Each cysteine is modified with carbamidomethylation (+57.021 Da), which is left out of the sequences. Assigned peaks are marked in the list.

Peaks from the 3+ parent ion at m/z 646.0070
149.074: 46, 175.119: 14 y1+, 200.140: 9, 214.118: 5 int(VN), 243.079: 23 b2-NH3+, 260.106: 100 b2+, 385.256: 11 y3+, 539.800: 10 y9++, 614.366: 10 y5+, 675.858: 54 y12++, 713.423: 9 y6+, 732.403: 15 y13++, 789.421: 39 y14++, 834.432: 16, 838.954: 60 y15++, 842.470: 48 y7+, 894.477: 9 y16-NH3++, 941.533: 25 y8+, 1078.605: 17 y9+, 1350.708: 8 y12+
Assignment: MQVNISGQHVEVTQPLR
Confidence: 99%
Other candidates: none
Modifications: none | Theoretical neutral mass: 1934.9996 Da | Mass error: -0.2 ppm | Share of listed intensity explained: 87% | Cleavages seen: 11 of 16 | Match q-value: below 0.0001 | Protein match: Ribosome hibernation promoting factor (hpf, P0A147) | Measured neutral mass: 1934.999 Da | Residues the ladder does not order: M1-Q2, S6-Q8, T13-Q14, P15-L16

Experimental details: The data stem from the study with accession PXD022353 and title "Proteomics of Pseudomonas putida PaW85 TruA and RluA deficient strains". The sample was taken from Pseudomonas putida KT2440. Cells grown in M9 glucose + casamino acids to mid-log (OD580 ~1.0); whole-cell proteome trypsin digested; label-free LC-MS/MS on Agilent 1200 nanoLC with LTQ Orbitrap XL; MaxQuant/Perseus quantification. Sample details: strain: PaW85 (KT2440 isogenic); material: whole cells; genotype: rluA deletion; medium: M9 glucose + casamino acids; time: mid-log phase. The sample was digested using trypsin. Instrument of acquisition: LTQ Orbitrap XL.